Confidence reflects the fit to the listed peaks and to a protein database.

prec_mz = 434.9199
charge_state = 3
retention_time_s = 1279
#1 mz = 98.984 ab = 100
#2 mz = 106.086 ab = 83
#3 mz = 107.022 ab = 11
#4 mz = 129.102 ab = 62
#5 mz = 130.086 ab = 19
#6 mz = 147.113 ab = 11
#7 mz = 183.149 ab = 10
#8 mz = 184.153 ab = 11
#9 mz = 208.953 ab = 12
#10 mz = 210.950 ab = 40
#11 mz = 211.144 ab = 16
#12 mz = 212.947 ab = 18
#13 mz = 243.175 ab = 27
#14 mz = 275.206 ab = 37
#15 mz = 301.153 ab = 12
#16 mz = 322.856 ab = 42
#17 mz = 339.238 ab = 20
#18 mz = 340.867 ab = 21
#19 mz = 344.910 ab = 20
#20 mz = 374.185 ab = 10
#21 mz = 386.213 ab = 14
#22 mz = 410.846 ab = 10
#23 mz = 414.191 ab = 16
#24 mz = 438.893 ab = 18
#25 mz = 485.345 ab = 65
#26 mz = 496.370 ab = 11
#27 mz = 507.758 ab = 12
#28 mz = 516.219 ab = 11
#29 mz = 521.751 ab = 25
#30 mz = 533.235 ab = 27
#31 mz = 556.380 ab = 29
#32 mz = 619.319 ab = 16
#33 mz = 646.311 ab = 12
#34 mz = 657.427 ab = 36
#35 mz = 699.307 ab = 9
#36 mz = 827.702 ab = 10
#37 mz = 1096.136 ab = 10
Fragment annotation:
y1-H2O	129.10
y1-NH3	130.09
y1	147.11
y4++	243.18
y2	275.21
int PIK	339.24
b6++	374.19
y4	485.35
b4	533.24
y5	556.38
b5	646.31
y6	657.43
Rank 1: M(ox)KEQITAPIKK (confidence 99%)
Share of listed intensity explained: 39%
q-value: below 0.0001
Protein match: serine-type D-Ala-D-Ala carboxypeptidase (BATR1942_10020, A0ABM5LYH5)
Taxon: Bacillus atrophaeus
Neutral mass: 1301.738 Da
Stretches of unproven order: M1-Q4, P8-I9

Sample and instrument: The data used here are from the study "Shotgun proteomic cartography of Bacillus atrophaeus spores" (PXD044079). Sample: Bacillus atrophaeus ATCC 9372. The sample: strain: ATCC 9372; material: spores; extract: SDS-PAGE single band, trypsin digest. Proteins were proteolysed with trypsin. Measurements were performed with Q Exactive HF as the instrument.